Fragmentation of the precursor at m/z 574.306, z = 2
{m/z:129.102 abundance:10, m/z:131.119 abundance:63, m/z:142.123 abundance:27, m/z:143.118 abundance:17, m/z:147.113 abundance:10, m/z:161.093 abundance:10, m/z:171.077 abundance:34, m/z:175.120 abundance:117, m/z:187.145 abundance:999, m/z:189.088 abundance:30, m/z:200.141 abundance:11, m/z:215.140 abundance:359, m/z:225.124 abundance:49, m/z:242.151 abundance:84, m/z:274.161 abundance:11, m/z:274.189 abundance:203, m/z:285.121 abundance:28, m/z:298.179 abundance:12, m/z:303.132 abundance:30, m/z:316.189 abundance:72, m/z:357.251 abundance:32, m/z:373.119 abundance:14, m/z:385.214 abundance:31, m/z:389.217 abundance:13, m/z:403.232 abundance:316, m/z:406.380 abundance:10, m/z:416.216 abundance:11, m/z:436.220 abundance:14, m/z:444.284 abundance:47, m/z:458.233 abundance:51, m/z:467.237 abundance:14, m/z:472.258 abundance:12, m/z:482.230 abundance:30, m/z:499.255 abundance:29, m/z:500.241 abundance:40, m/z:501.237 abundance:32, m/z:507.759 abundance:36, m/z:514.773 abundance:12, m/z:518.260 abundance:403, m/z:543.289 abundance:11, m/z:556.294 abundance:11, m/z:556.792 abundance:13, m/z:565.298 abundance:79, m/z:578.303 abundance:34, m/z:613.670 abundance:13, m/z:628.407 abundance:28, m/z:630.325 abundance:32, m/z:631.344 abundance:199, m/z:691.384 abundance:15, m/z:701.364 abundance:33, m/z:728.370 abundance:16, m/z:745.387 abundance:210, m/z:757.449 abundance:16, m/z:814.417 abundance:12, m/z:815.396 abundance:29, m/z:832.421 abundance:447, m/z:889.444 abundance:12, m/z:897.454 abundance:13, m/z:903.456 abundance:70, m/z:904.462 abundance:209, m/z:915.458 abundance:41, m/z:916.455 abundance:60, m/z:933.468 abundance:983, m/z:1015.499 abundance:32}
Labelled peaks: TS-28 internal = 161.093; TS-18 internal = 171.077; y1 = 175.120; a2 = 187.145; TS internal = 189.088; b2 = 215.140; y2 = 274.189; TSN-18 internal = 285.121; b3-18 = 298.179; TSN internal = 303.132; b3 = 316.189; b4-18 = 385.214; y3 = 403.232; LTSN internal = 416.216; y8-18^2 = 458.233; y8^2 = 467.237; b5-18 = 499.255; b5-17 = 500.241; y4-17 = 501.237; y9-18^2 = 514.773; y4 = 518.260; precursor-18^2 = 565.298; y5 = 631.344; y7-18 = 814.417; y7-17 = 815.396; y7 = 832.421; y8-18 = 915.458; y8 = 933.468
Matches:
* TLTSNLN[Deamidated]EVR, very high, 99%
Calculated monoisotopic mass: 1146.5881 Da | Matched intensity: 78% | Bonds covered: 7 of 9 | Source protein: Collectin-12 (COLEC12, Q5KU26) | Protein positions: 359-368 | Organism: Homo sapiens | Order not fixed by the main ion series: T1-L2, S4-N5

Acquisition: Species sampled: Homo sapiens. The protein sample was treated with trypsin for digestion. Fragmentation method: HCD.